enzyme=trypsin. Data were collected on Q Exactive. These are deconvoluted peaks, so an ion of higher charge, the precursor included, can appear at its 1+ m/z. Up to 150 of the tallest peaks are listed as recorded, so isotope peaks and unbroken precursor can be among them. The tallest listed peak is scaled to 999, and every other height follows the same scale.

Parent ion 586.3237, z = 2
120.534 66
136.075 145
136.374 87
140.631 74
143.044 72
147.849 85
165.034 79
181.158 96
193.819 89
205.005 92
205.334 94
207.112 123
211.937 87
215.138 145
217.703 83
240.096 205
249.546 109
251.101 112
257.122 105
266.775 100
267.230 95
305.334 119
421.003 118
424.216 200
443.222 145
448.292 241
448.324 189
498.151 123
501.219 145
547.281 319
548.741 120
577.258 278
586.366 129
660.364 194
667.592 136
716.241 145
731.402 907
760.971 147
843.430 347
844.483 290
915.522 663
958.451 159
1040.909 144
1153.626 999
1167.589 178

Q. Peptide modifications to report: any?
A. No modifications to list.

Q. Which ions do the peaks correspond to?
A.
b2-NH3 240.096
b2 257.122
b4-NH3 424.216
y4-NH3 443.222
y5 547.281
y6 660.364
y7 731.402
y8 844.483
y9 915.522

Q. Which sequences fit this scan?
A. QQALAISPTSR
Conf.: confident

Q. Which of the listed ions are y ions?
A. y5, y6, y7, y8 and y9.

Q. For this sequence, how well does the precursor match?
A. The mass error is -2.4 ppm, as the calculated m/z is 586.3251.